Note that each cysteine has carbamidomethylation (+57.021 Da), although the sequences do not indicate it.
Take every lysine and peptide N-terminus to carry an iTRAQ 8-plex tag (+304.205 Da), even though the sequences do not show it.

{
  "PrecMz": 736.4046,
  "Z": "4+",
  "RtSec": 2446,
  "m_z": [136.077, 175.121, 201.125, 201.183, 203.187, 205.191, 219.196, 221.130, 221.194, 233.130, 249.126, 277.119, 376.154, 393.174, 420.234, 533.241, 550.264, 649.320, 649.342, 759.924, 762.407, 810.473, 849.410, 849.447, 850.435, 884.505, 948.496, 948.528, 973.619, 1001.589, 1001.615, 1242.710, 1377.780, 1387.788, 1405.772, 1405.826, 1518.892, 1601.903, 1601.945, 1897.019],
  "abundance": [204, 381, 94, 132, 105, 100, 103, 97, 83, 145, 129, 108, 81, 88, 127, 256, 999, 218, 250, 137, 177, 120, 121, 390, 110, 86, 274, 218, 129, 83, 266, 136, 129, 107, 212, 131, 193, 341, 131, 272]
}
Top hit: TKYPGSYLTFEVVSLVPYDR
Reliability: high, 99%
Mods: only the fixed ones
Formula: C124[13C]14H212N30[15N]2O38
Monoisotopic mass: 2941.6051 Da
Share of listed intensity explained: 61%
Bond coverage: 11 of 19
Order not fixed by the main ion series: T1-Y3, P4-S6, F10-V12, P17-D19
Assigned peaks: 175.12: y1+ | 550.26: y4+ | 649.32: y5+ | 762.41: y6+ | 849.45: y7+ | 948.53: y8+ | 1001.62: b3+ | 1242.71: b6+ | 1405.77: b7+ | 1518.89: b8+ | 810.47: b9++ | 533.24: y4-NH3+ | 1387.79: b7-H2O+ | 1601.90: b9-H2O+ | 973.62: a3+ | 201.13: internal SL | 277.12: internal FE | 136.08: imm Y

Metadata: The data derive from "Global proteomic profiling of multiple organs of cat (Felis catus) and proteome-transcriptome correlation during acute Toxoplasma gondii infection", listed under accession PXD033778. Material from Felis catus was analysed. Conditions of this sample: time: 7 days post-infection. Digestion was done with trypsin. Spectrometer: TripleTOF 5600.